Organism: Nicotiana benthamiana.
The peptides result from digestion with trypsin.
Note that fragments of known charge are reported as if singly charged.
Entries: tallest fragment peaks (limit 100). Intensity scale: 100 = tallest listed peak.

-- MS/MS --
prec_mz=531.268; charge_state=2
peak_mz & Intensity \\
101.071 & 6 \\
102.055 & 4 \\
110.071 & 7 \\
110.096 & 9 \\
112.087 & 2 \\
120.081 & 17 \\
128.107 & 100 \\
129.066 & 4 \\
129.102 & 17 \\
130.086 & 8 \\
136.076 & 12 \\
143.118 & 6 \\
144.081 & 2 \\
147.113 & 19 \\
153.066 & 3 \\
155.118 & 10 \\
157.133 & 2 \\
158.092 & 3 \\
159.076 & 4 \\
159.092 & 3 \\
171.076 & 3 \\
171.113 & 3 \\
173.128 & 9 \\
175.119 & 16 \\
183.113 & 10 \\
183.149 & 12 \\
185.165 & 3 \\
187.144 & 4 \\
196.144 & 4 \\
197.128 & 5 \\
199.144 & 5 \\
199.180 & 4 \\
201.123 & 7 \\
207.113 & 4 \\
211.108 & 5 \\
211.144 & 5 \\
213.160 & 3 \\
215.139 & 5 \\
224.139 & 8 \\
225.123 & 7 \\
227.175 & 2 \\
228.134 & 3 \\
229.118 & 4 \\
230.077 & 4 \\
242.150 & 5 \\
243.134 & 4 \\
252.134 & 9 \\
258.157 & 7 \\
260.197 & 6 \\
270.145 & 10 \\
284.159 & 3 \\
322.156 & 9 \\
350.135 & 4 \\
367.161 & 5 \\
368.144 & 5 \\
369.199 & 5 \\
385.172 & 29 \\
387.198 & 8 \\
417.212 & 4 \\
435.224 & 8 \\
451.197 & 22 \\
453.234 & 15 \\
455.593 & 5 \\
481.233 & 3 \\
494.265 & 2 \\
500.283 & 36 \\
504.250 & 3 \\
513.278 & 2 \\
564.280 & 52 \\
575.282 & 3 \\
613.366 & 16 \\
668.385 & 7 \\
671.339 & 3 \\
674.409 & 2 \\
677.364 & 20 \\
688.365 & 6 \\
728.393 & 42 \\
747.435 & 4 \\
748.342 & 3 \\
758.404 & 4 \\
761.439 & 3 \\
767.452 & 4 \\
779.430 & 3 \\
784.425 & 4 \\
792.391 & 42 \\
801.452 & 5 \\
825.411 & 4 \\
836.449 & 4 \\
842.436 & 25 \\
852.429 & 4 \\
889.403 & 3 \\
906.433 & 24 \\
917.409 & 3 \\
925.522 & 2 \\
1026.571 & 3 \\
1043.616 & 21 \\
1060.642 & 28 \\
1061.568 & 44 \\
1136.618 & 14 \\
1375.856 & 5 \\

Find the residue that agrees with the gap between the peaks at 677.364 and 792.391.
The observed gap, 115.027, agrees with the residue mass of aspartate (D), 115.027.

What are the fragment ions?
ion	m/z
y1 +R	175.119
y2 +M(ox)	322.156
y3 +E	451.197
y4 +L	564.280
y5 +I	677.364
y6 +D	792.391
y7 +N	906.433
b2 +(ac)-LN	270.145
b3 +D	385.172
y1-NH3	158.092
y2-CH4SO	258.157
y3-CH4SO	387.198
y4-CH4SO	500.283
y5-CH4SO	613.366
y6-CH4SO	728.393
y7-CH4SO	842.436
y7-NH3	889.403
b2-H2O	252.134
b3-H2O	367.161
b3-NH3	368.144
b4-NH3	481.233
a1	128.107
a2	242.150
imm E	102.055
imm R-NH3	112.087

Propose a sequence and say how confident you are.
(ac)-LNDILEM(ox)R, very likely

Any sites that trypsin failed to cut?
None.

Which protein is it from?
ATP-dependent RNA helicase-like protein DB10 (P46942, Nicotiana sylvestris), residues 278 to 285 (not unique: other genes encoding it, 4).

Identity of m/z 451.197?
At m/z 451.197 the ion is y3, which denotes the last 3 residues (EMR), charge 1+.